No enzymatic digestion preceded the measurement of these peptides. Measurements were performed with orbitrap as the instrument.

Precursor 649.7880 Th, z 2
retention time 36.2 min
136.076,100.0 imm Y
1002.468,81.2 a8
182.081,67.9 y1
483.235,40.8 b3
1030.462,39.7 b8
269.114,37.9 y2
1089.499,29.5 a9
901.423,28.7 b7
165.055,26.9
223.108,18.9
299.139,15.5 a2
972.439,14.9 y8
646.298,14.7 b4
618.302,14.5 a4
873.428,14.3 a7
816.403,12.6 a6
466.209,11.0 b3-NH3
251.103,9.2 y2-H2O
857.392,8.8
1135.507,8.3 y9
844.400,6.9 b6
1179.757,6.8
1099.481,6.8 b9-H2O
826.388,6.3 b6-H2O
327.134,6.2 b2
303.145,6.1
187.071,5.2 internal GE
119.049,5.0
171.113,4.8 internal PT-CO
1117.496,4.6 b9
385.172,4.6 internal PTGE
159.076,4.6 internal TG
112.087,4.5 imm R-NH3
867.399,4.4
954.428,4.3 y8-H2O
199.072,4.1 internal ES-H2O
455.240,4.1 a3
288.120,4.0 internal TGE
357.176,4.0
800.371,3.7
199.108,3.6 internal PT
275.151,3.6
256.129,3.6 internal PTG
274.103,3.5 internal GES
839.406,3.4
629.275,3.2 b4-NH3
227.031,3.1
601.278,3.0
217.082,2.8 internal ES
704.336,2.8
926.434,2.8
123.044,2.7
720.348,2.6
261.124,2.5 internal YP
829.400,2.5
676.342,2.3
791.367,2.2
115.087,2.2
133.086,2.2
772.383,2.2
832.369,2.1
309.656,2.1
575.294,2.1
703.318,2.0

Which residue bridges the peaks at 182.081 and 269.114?
The match is serine (S): gap 87.033, residue mass 87.032.

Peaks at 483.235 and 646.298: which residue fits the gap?
Difference 163.063, in line with tyrosine (Y) (residue mass 163.063).

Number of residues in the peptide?
10 amino acid residues.

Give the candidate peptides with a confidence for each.
  YYRYPTGESY	99%

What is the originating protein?
6-phosphofructo-2-kinase/fructose-2,6-bisphosphatase 3 (PFKFB3, Q16875), residues 354 to 363.

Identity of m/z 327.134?
The m/z 327.134 peak is b2, meaning the first 2 residues (YY), charge 1+.

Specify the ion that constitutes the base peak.
The ion observed at m/z 136.076 is imm Y. It represents the immonium ion of tyrosine.